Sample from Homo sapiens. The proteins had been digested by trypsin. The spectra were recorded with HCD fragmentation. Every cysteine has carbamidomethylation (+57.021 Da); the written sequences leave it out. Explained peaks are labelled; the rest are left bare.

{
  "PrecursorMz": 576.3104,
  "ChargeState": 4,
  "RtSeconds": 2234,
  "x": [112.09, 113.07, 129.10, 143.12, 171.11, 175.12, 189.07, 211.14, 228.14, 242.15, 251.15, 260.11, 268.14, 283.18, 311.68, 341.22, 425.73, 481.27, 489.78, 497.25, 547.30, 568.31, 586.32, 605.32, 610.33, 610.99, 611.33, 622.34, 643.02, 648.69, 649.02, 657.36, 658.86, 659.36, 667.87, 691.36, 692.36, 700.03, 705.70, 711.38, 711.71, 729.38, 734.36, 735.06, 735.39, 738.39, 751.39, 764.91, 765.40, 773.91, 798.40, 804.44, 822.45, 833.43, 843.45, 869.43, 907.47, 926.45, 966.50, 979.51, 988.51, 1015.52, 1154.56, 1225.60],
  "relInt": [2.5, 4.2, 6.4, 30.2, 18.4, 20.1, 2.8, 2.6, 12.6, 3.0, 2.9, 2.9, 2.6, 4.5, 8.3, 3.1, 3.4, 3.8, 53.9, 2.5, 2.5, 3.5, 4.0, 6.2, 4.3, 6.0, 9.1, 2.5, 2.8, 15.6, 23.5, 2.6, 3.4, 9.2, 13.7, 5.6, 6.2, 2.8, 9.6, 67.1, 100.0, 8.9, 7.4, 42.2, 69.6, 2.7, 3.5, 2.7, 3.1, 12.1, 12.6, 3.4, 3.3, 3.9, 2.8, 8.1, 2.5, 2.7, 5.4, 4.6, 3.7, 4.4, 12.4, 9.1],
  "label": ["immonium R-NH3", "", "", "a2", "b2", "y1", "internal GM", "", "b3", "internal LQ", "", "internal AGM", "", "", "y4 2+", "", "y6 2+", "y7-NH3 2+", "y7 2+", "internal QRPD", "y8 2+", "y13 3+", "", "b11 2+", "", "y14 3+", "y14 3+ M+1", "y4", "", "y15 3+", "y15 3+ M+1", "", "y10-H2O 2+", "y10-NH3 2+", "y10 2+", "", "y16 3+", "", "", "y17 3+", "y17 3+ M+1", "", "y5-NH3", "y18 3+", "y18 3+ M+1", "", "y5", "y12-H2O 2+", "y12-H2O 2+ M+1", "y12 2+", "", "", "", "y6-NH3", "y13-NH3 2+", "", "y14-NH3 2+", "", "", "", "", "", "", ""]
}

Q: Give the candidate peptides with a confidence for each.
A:
1) VAGMLQRPDQLDKVEQYRR [high]